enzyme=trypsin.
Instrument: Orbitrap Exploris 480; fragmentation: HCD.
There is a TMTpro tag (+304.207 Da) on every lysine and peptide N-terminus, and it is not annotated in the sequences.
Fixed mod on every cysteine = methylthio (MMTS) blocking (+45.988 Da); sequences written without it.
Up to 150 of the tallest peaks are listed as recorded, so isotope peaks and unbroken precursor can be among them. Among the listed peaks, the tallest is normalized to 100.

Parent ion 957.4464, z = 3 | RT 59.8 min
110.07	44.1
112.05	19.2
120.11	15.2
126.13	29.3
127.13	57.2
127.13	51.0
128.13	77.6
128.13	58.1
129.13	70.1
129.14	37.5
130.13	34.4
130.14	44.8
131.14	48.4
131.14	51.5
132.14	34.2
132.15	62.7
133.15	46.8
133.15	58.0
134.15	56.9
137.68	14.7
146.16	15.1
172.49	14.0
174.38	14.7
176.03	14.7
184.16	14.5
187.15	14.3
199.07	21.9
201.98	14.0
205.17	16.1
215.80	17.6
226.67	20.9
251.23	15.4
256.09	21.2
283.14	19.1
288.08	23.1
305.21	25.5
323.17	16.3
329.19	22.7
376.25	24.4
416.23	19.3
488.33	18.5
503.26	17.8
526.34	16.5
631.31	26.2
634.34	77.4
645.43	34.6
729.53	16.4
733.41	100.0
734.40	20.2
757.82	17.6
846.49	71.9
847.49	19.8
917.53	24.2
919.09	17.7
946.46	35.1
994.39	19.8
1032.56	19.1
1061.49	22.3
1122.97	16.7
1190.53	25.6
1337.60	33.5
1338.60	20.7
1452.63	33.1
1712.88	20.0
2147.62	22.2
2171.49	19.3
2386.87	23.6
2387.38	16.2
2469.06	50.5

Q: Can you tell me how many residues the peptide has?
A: 24 residues.

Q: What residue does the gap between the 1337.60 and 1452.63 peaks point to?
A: The step is 115.03; aspartate (D) has residue mass 115.03 and matches it.

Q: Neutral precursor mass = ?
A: Using (m/z − 1.00728) × 3, the mass is 2869.317 Da.

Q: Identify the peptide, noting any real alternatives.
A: AEEVLADGDTLDFEDDTVQSSGPR
Conf.: confident, 99%
Other contenders: none

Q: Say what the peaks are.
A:
126.13  reporter
127.13  reporter
127.13  reporter
128.13  reporter
128.13  reporter
129.13  reporter
129.14  reporter
130.13  reporter
130.14  reporter
131.14  reporter
131.14  reporter
132.14  reporter
132.15  reporter
133.15  reporter
133.15  reporter
134.15  reporter
288.08  int(DGD)
305.21  intact tag
329.19  y3
376.25  b1
416.23  y4
503.26  y5
631.31  y6
634.34  b3
733.41  b4
734.40  b4 iso1
846.49  b5
847.49  b5 iso1
917.53  b6
946.46  y9
1032.56  b7
1061.49  y10
1190.53  y11
1337.60  y12
1338.60  y12 iso1
1452.63  y13

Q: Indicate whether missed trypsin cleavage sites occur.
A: No missed cleavages.

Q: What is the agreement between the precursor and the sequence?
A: The calculated value is m/z 957.4548, and the resulting error is -8.8 ppm.

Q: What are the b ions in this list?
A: b1, b3, b4, b5, b6 and b7.